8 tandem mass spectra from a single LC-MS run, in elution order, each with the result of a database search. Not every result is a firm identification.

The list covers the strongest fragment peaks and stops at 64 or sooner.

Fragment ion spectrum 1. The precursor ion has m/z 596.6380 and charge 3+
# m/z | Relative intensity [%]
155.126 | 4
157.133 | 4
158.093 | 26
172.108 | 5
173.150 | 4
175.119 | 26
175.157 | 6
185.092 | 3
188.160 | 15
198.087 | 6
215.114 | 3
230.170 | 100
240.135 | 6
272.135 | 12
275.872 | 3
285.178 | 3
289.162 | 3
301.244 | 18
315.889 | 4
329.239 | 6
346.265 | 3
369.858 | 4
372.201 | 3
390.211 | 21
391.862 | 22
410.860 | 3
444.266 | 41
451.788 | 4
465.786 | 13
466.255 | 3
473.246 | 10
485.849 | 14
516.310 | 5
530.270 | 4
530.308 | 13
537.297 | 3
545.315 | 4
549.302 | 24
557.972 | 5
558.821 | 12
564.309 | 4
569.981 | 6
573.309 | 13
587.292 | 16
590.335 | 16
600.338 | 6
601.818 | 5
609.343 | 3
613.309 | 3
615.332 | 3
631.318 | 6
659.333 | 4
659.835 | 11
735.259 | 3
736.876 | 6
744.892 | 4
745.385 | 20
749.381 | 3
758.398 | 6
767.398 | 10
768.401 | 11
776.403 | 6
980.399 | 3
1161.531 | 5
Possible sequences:
1) [TMT6plex]-VDEK[TMT6plex]EGTT[Phospho]TGGR	0.75
2) [TMT6plex]-VDEK[TMT6plex]EGT[Phospho]TTGGR	0.15
3) [TMT6plex]-VDEK[TMT6plex]EGTTT[Phospho]GGR	0.10
Same sequence; the site is what is uncertain.
Fragment matches under the best match:
- y1, 175.12
- y3, 289.16
- y4, 390.21
- b1, 329.24
- b2, 444.27
- b3, 573.31
- b4 2+, 465.79
- b5 2+, 530.31
- b6 2+, 558.82
- b7 2+, 609.34
- y1-NH3, 158.09
- y2-NH3, 215.11
- y3-NH3, 272.14
- y4-H2O, 372.20
- y5-H3PO4, 473.25
- y7-H3PO4, 631.32
- b7-H2O 2+, 600.34
- a1, 301.24
- a3, 545.32
- intact tag, 230.17

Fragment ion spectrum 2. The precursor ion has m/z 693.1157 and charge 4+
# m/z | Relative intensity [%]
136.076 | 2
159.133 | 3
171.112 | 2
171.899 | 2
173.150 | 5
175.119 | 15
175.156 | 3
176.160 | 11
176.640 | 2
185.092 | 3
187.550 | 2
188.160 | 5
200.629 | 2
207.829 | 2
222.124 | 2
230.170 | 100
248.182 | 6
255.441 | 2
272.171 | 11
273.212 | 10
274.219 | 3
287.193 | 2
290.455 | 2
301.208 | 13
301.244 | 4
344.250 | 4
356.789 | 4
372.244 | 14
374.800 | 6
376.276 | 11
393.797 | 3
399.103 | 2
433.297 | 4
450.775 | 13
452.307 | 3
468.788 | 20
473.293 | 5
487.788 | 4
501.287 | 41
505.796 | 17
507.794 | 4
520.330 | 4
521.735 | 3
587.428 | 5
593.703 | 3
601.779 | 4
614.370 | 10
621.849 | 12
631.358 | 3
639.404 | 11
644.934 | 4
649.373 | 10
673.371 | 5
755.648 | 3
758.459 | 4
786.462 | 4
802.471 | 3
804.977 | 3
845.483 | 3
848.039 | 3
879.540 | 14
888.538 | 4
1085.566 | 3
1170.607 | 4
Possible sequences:
1) [TMT6plex]-AAEIST[Phospho]PERTDAPK[TMT6plex]DESGK[TMT6plex]	0.60
2) [TMT6plex]-AAEIS[Phospho]TPERTDAPK[TMT6plex]DESGK[TMT6plex]	0.15
3) [TMT6plex]-AAEISTPERT[Phospho]DAPK[TMT6plex]DESGK[TMT6plex]	0.15
Same sequence; the site is what is uncertain.
Fragment matches under the best match:
- y1, 376.28
- y2, 433.30
- y3, 520.33
- y4, 649.37
- b1, 301.21
- b2, 372.24
- b3, 501.29
- b4, 614.37
- y4-H2O, 631.36
- a1, 273.21
- a2, 344.25
- a3, 473.29
- intact tag, 230.17

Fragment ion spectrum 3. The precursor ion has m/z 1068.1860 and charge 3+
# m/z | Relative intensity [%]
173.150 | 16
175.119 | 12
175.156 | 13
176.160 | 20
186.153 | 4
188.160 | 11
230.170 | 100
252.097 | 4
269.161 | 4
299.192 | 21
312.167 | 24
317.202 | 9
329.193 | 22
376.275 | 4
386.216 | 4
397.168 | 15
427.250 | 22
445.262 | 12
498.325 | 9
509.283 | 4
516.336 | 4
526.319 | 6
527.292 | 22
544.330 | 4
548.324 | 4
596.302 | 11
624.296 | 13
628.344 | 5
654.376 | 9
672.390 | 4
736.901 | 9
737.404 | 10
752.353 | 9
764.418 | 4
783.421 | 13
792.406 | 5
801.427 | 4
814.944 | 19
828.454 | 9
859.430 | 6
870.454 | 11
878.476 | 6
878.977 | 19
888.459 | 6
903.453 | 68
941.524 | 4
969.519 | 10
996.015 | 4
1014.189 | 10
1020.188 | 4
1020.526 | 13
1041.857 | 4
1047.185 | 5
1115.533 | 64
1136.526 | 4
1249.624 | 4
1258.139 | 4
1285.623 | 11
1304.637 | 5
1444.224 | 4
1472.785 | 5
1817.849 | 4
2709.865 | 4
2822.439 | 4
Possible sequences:
1) [TMT6plex]-S[Phospho]QVQESVSNDTM[Oxidation]VK[TMT6plex]PDSSTTPTPGR	0.80
2) [TMT6plex]-SQVQESVS[Phospho]NDTM[Oxidation]VK[TMT6plex]PDSSTTPTPGR	0.10
Same sequence; the site is what is uncertain.
Protein match: Phototropin-2 (PHOT2, P93025)
Fragment matches under the best match:
- y1, 175.12
- y3, 329.19
- y5, 527.29
- y6, 628.34
- y9, 903.45
- y11, 1115.53
- y12, 1472.79
- y12 2+, 736.90
- b1, 397.17
- b3, 624.30
- b4, 752.35
- y3-NH3, 312.17
- y5-H2O, 509.28
- b2-H3PO4, 427.25
- b3-H3PO4, 526.32
- b4-H3PO4, 654.38
- b5-H3PO4, 783.42
- b6-H3PO4, 870.45
- b7-H3PO4, 969.52
- b8-H2O, 1136.53
- b10-H3PO4, 1285.62
- a3, 596.30
- intact tag, 230.17
- y12 2+ 13C, 737.40

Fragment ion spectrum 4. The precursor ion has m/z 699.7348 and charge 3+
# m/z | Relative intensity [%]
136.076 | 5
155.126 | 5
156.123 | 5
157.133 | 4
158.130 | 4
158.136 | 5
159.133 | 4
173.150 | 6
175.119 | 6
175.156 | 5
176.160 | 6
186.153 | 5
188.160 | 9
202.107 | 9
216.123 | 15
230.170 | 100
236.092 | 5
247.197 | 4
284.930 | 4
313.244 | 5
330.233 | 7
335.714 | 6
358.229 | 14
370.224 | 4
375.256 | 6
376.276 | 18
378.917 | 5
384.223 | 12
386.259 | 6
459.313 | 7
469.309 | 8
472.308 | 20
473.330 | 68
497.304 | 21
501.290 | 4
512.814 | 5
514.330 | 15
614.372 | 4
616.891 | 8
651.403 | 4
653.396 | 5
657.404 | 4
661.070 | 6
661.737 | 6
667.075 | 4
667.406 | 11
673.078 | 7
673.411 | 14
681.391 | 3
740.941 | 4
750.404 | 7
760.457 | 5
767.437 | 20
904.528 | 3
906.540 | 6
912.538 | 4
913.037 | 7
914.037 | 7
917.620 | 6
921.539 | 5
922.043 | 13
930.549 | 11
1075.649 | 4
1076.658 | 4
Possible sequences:
1) [TMT6plex]-QRPSS[Phospho]PFASK[TMT6plex]PK[TMT6plex]	0.98
Bond coverage: 6 of 11; Order not shown by the fragments: P3-S5, P6-A8, S9-K10
Fragment matches:
- y1, 376.28
- y2, 473.33
- y4, 917.62
- y4 2+, 459.31
- y7 2+, 616.89
- b1, 358.23
- b2, 514.33
- y8-H3PO4 2+, 651.40
- b2-NH3, 497.30
- b4-NH3, 681.39
- b5-H3PO4, 767.44
- b5-H3PO4 2+, 384.22
- a1, 330.23
- precursor-H3PO4 3+, 667.08
- PFASK[TMT6plex] internal, 760.46
- intact tag, 230.17

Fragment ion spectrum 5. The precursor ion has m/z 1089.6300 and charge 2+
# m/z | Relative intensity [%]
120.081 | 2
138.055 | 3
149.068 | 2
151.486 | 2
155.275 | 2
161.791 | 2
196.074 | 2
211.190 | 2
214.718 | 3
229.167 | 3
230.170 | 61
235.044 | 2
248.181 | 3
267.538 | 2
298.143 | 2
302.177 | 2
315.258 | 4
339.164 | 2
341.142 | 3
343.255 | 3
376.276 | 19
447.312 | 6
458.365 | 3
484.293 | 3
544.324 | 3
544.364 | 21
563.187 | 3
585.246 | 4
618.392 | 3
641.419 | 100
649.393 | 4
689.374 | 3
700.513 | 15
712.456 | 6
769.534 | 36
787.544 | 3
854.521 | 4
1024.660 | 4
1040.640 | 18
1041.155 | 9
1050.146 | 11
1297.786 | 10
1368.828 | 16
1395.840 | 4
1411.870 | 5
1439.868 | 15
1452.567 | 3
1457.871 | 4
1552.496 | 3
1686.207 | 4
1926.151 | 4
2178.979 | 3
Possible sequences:
1) [TMT6plex]-IK[TMT6plex]SPS[Phospho]ATTAAAPPAK[TMT6plex]	0.50
2) [TMT6plex]-IK[TMT6plex]SPSAT[Phospho]TAAAPPAK[TMT6plex]	0.25
3) [TMT6plex]-IK[TMT6plex]SPSATT[Phospho]AAAPPAK[TMT6plex]	0.20
4) [TMT6plex]-IK[TMT6plex]S[Phospho]PSATTAAAPPAK[TMT6plex]	0.10
Same sequence; the site is what is uncertain.
Fragment matches under the best match:
- y1, 376.28
- y2, 447.31
- y3, 544.36
- y4, 641.42
- y5, 712.46
- b1, 343.26
- b2, 700.51
- b3, 787.54
- b3-H2O, 769.53
- b6-H3PO4, 1024.66
- b9-H3PO4, 1297.79
- b9-H3PO4 2+, 649.39
- b9-H2O 2+, 689.37
- b10-H3PO4, 1368.83
- b11-H3PO4, 1439.87
- a1, 315.26
- precursor-H3PO4 2+, 1040.64
- intact tag, 230.17

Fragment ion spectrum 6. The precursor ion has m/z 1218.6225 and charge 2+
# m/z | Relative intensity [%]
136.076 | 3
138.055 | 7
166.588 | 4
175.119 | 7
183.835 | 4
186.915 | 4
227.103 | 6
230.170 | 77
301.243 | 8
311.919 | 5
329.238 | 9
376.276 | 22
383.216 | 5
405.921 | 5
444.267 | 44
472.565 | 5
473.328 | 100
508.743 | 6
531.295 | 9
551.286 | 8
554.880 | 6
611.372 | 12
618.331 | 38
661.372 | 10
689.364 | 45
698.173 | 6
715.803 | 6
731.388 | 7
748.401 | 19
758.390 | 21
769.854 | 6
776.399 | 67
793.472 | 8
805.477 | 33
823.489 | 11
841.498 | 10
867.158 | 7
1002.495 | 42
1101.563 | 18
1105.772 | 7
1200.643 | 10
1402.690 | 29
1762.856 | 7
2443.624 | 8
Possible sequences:
1) [TMT6plex]-VDSSASPEVVSDLPPSS[Phospho]PK[TMT6plex]	0.70
2) [TMT6plex]-VDSSASPEVVS[Phospho]DLPPSSPK[TMT6plex]	0.20
3) [TMT6plex]-VDSSASPEVVSDLPPS[Phospho]SPK[TMT6plex]	0.10
Same sequence; the site is what is uncertain.
Fragment matches under the best match:
- y1, 376.28
- y2, 473.33
- b1, 329.24
- b2, 444.27
- b3, 531.30
- b4, 618.33
- b5, 689.36
- b6, 776.40
- b8, 1002.50
- b9, 1101.56
- b12, 1402.69
- y6-H3PO4, 823.49
- b6-H2O, 758.39
- a1, 301.24
- a5, 661.37
- a6, 748.40
- PE internal, 227.10
- intact tag, 230.17

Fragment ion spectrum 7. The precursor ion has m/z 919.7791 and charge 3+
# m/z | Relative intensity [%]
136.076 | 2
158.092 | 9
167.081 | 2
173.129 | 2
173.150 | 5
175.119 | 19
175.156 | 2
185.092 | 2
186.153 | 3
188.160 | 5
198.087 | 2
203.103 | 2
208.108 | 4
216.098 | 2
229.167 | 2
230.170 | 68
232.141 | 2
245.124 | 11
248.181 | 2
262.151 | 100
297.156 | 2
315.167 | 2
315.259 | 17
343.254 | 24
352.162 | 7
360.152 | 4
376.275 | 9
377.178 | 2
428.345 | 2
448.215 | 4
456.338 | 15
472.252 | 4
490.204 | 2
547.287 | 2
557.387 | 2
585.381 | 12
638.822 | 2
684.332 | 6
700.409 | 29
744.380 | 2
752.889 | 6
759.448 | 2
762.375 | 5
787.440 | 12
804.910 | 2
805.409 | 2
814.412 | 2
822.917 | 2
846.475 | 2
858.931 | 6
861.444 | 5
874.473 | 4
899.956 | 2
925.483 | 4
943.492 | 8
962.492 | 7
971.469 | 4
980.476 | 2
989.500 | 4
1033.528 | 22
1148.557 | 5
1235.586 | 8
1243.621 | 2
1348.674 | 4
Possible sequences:
1) [TMT6plex]-LLEDSSS[Phospho]PDRLSDATVNTVADSR	0.98
Bond coverage: 20 of 22; Order not shown by the fragments: P8-D9, N17-T18
Fragment matches:
- y1, 175.12
- y2, 262.15
- y3, 377.18
- y4, 448.22
- y5, 547.29
- y7, 762.38
- y8, 861.44
- y9, 962.49
- y10, 1033.53
- y11, 1148.56
- y12, 1235.59
- y13, 1348.67
- y14 2+, 752.89
- y16 2+, 858.93
- b1, 343.25
- b2, 456.34
- b3, 585.38
- b4, 700.41
- b5, 787.44
- b6, 874.47
- y1-NH3, 158.09
- y2-NH3, 245.12
- y3-NH3, 360.15
- y4-NH3 2+, 216.10
- y14-NH3 2+, 744.38
- y19-H3PO4 2+, 980.48
- b7-H3PO4, 943.49
- b15-H3PO4 2+, 899.96
- a1, 315.26
- a2, 428.35
- a3, 557.39
- a5, 759.45
- a6, 846.48
- TVN-H2O internal, 297.16
- TVN internal, 315.17
- DRLS internal, 472.25
- PDRLSD internal, 684.33
- intact tag, 230.17

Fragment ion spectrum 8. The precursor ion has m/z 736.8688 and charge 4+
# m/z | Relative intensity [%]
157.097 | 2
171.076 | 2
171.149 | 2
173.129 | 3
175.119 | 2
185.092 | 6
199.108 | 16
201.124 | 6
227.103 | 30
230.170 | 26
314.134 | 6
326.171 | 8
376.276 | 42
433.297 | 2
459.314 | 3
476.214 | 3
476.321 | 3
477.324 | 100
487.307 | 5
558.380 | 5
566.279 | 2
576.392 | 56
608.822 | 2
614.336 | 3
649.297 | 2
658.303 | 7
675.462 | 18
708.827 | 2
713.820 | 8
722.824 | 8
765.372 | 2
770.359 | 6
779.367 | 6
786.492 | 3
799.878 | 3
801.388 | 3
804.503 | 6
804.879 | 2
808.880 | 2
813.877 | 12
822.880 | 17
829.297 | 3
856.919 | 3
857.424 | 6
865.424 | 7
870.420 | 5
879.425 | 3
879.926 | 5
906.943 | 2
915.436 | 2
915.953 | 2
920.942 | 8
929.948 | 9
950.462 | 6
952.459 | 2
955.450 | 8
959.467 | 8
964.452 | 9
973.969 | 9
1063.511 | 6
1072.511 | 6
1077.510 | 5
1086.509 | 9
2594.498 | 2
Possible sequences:
1) [Acetyl]-SS[Phospho]DDERDEK[TMT6plex]ELSLTSPEVVTK[TMT6plex]	0.65
2) [Acetyl]-S[Phospho]SDDERDEK[TMT6plex]ELSLTSPEVVTK[TMT6plex]	0.35
Same sequence; the site is what is uncertain.
Protein match: ERBB-3 BINDING PROTEIN 1 (EBP1, Q96327)
Fragment matches under the best match:
- y1, 376.28
- y2, 477.32
- y3, 576.39
- y4, 675.46
- y5, 804.50
- y2-H2O, 459.31
- y3-H2O, 558.38
- y5-H2O, 786.49
- b7-H3PO4, 829.30
- b9-H3PO4 2+, 658.30
- b10-H3PO4 2+, 722.82
- b11-H3PO4 2+, 779.37
- b12-H3PO4 2+, 822.88
- b13-H3PO4 2+, 879.43
- b14-H3PO4 2+, 929.95
- b17-H3PO4 2+, 1086.51
- SP-CO internal, 157.10
- LS-CO internal, 173.13
- SP internal, 185.09
- PE-CO internal, 199.11
- LS internal, 201.12
- PE internal, 227.10
- SPE internal, 314.13
- PEV internal, 326.17
- EK[TMT6plex] internal, 487.31
- intact tag, 230.17
- b13-H3PO4 2+ 13C, 879.93

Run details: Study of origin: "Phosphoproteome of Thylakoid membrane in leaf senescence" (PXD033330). The biological material was derived from Arabidopsis thaliana. The study asks how the thylakoid kinase STN7 affects leaf senescence in Arabidopsis. Thylakoid membrane proteomes and phosphoproteomes from wild type and stn7 mutant leaves across senescence were compared using 6-plex TMT labelling, with all conditions mixed in each run. The sample: material: leaf thylakoid membrane; extract: phosphopeptides (Fe3+-NTA IMAC enrichment); fraction: 03. The sample was digested using trypsin. MS/MS acquired on Q Exactive.